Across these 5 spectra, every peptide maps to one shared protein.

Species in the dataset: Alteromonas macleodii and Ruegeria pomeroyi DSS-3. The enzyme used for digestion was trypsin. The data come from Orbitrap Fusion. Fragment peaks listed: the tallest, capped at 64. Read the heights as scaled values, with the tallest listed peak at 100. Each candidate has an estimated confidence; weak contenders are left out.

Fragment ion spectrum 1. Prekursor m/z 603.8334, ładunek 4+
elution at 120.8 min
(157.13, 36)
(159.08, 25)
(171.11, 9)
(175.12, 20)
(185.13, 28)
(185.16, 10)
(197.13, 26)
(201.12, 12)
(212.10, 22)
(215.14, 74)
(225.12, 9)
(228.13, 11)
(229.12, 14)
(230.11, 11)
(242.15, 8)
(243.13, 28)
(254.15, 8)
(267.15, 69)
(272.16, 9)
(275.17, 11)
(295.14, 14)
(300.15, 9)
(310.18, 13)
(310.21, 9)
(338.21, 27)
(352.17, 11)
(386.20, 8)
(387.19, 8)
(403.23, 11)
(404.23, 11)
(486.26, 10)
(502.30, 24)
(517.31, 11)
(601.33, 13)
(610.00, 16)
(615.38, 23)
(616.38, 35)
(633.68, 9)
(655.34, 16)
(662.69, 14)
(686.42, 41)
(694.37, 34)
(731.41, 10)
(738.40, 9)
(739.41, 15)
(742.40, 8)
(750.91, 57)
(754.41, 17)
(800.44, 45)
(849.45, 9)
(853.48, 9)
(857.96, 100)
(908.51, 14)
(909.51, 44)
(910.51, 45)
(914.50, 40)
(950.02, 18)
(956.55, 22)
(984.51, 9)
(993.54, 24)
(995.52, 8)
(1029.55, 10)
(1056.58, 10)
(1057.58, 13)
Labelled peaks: 157.13: int LA-CO | 159.08: int AS | 175.12: y1 | 185.13: int LA | 201.12: int LD-CO | 212.10: int TQ-H2O | 215.14: a2 | 225.12: b2-H2O | 228.13: int LN | 229.12: int LD | 230.11: int TQ | 243.13: b2 | 254.15: int LAS-H2O | 272.16: int LAS | 300.15: int ALD | 338.21: b3-H2O | 404.23: y3 | 486.26: y8-NH3(2+) | 517.31: y4 | 610.00: y15(3+) | 616.38: y5 | 633.68: y16(3+) | 662.69: y17(3+) | 694.37: y11(2+) | 731.41: y6 | 742.40: y12-NH3(2+) | 750.91: y12(2+) | 800.44: y13(2+) | 849.45: y14-NH3(2+) | 857.96: y14(2+) | 914.50: y15(2+) | 950.02: y16(2+) | 993.54: y17(2+)
Suggested sequence: ELLASALDVLNEREKDVLTQR
Confidence in the match: firm

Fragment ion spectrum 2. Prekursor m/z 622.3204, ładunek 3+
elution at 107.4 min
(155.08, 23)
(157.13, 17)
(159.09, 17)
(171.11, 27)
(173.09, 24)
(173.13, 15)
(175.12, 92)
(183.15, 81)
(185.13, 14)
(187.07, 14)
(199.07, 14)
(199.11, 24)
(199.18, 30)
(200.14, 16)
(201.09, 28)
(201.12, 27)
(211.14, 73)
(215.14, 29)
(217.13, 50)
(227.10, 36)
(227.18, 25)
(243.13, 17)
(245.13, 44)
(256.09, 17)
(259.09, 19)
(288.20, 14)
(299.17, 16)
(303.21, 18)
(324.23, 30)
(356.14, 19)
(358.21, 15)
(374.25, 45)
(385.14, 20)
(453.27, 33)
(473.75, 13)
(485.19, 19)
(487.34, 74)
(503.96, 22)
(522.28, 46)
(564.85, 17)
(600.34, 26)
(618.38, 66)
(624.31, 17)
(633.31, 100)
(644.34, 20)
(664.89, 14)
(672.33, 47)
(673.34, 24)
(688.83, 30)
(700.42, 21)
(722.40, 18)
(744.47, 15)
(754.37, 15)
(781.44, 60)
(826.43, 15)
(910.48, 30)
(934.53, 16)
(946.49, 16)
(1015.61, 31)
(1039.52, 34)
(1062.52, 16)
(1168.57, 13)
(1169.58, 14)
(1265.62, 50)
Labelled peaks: 157.13: int LA-CO | 175.12: y1 | 183.15: int PL-CO | 185.13: int LA | 199.11: int EP-CO | 199.18: int LL-CO | 200.14: int AK | 211.14: int PL | 215.14: int LE-CO | 217.13: a2 | 227.10: int EP | 227.18: int LL | 243.13: int LE | 245.13: b2 | 259.09: int EE | 303.21: y2 | 324.23: int PLL | 356.14: int EPE | 358.21: b3 | 374.25: y3 | 453.27: int PLLE | 485.19: int EPEE | 487.34: y4 | 600.34: b5 | 618.38: y5 | 624.31: y10-H2O(2+) | 633.31: y10(2+) | 688.83: y11-H2O(2+) | 754.37: y12(2+) | 781.44: y6 | 826.43: b7 | 910.48: y7 | 1039.52: y8 | 1168.57: y9 | 1169.58: y9 iso1 | 1265.62: y10
Suggested sequence: FPLLEPEEEYMLAKR
Confidence in the match: firm

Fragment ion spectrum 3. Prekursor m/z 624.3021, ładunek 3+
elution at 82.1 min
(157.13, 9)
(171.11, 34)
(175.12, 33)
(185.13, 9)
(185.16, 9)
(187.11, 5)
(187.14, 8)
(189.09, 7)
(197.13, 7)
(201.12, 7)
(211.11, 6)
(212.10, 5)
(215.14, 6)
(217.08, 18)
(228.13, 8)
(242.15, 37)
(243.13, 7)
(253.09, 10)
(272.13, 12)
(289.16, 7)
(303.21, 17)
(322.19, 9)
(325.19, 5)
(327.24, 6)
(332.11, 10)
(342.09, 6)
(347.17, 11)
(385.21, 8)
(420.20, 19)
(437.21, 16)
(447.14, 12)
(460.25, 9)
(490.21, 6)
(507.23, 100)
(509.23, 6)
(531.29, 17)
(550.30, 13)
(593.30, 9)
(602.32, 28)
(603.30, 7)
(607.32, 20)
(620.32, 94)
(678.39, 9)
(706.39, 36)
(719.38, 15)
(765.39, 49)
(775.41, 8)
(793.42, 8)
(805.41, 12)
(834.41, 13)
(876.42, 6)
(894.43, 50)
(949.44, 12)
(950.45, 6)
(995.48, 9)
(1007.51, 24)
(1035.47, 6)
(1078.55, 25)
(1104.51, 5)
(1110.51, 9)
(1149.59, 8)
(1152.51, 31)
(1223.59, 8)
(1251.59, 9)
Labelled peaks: 157.13: a2 | 171.11: int LG | 175.12: y1 | 185.13: b2 | 187.11: int VS | 189.09: int SE-CO | 201.12: int IS | 217.08: int SE | 253.09: int HD | 272.13: y2-NH3 | 289.16: y2 | 322.19: b3 | 332.11: int SED | 385.21: int DLGV | 420.20: y3 | 437.21: b4 | 447.14: int SEDD | 490.21: y4-NH3 | 507.23: y4 | 550.30: b5 | 607.32: b6 | 620.32: y5 | 678.39: a7 | 706.39: b7 | 719.38: y6 | 775.41: b8-H2O | 793.42: b8 | 834.41: y7 | 949.44: y8 | 1152.51: b11 | 1223.59: a12 | 1251.59: b12
Suggested sequence: IAHDLGVSEDDVISMNR
Confidence in the match: firm

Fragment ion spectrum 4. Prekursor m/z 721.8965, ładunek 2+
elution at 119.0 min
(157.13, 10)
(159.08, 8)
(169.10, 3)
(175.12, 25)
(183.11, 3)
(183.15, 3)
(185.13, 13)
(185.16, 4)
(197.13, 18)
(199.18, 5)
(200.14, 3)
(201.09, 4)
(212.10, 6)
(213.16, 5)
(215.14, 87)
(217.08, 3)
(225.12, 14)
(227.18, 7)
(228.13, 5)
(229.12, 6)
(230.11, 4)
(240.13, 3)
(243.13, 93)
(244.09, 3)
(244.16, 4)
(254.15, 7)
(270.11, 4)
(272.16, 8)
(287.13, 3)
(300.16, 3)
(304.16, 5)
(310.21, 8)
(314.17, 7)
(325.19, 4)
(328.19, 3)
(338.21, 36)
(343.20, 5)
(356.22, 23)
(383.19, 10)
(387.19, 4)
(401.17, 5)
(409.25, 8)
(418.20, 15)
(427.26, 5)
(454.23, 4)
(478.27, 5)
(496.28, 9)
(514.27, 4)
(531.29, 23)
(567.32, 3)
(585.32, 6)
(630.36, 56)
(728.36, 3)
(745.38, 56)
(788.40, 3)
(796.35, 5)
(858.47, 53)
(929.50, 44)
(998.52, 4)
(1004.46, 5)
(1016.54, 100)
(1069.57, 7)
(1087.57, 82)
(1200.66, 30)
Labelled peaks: 157.13: int LA-CO | 159.08: int AS | 175.12: y1 | 185.13: int LA | 185.16: int VL-CO | 199.18: int LL-CO | 200.14: int LN-CO | 212.10: int ASA-H2O | 213.16: int VL | 215.14: a2 | 225.12: b2-H2O | 227.18: int LL | 228.13: int LN | 229.12: int LD | 230.11: int ASA | 243.13: b2 | 244.09: int NE | 254.15: int LAS-H2O | 272.16: int LAS | 287.13: y2-NH3 | 300.16: int ALD | 304.16: y2 | 328.19: int LDV | 338.21: b3-H2O | 343.20: int LASA | 356.22: b3 | 387.19: int SALD | 409.25: b4-H2O | 418.20: y3 | 427.26: b4 | 496.28: b5-H2O | 531.29: y4 | 567.32: b6-H2O | 585.32: b6 | 630.36: y5 | 728.36: y6-NH3 | 745.38: y6 | 858.47: y7 | 929.50: y8 | 998.52: y9-H2O | 1016.54: y9 | 1069.57: y10-H2O | 1087.57: y10 | 1200.66: y11
Suggested sequence: ELLASALDVLNER
Confidence in the match: firm

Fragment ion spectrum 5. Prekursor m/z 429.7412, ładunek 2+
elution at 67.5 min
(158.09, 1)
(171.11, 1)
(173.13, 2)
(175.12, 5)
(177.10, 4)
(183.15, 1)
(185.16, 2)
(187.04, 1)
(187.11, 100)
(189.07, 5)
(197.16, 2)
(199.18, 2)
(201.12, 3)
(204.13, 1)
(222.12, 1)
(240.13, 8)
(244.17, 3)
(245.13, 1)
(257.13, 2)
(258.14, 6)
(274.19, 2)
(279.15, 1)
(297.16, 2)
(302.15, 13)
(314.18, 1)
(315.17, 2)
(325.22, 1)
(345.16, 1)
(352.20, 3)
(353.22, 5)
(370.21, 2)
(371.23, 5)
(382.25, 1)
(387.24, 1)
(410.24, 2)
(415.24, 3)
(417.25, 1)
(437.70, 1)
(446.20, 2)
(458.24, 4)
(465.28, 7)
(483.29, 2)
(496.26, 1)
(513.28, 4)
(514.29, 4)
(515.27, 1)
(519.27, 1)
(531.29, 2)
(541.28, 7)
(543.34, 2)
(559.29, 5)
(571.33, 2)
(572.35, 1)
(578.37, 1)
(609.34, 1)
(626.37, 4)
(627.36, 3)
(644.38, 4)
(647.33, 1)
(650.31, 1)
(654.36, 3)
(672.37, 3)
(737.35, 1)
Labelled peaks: 187.11: y2 | 189.07: int GM | 240.13: b2-H2O | 245.13: int ML | 258.14: b2 | 297.16: b3-H2O | 302.15: int GML | 315.17: b3 | 415.24: int GMLI | 446.20: b4 | 531.29: a5 | 541.28: b5-H2O | 559.29: b5 | 644.38: a6 | 654.36: b6-H2O | 672.37: b6
Suggested sequence: EKGMLIPA
Confidence in the match: firm

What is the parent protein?
RNA polymerase sigma factor RpoH (rpoH-2, Q5LTK5, Ruegeria pomeroyi).

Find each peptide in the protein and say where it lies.
FPLLEPEEEYMLAKR (26-40), IAHDLGVSEDDVISMNR (162-178), ELLASALDVLNER (227-239), ELLASALDVLNEREKDVLTQR (227-247), EKGMLIPA (291-298).

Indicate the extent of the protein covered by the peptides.
That is 61 of 298 residues, so 20%.